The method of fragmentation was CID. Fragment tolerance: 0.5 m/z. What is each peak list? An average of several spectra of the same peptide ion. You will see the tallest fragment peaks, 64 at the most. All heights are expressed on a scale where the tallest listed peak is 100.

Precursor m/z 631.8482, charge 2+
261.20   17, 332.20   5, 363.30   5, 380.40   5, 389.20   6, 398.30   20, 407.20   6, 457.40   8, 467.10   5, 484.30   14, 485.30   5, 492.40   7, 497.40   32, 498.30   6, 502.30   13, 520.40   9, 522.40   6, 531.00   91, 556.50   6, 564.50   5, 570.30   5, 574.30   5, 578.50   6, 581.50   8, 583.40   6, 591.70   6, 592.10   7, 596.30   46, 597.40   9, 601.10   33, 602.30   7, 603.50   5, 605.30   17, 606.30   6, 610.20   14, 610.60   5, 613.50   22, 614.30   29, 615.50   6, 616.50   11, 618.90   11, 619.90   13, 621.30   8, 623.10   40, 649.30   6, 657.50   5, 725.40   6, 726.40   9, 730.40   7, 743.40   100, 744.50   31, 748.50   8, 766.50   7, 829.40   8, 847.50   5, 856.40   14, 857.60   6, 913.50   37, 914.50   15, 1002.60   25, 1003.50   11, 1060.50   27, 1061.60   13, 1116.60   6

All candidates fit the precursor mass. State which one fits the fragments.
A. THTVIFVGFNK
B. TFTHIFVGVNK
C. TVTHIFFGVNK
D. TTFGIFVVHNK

Choose D, TTFGIFVVHNK. How many b and y ions does each candidate match? 5 for A, 8 for B, 5 for C and 16 for D.

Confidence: very strong
Annotation:
261.20,y2
332.20,b3-H2O
389.20,b4-H2O
398.30,y3
407.20,b4
457.40,y8 2+
497.40,y4
498.30,y4 M+1
502.30,b5-H2O
520.40,b5
531.00,y9 2+
581.50,y10 2+
596.30,y5
597.40,y5 M+1
623.10,parent-H2O 2+
649.30,b6-H2O
725.40,y6-H2O
726.40,y6-NH3
743.40,y6
744.50,y6 M+1
748.50,b7-H2O
766.50,b7
847.50,b8-H2O
856.40,y7
857.60,y7 M+1
913.50,y8
914.50,y8 M+1
1002.60,b9
1003.50,b9 M+1
1060.50,y9
1061.60,y9 M+1
1116.60,b10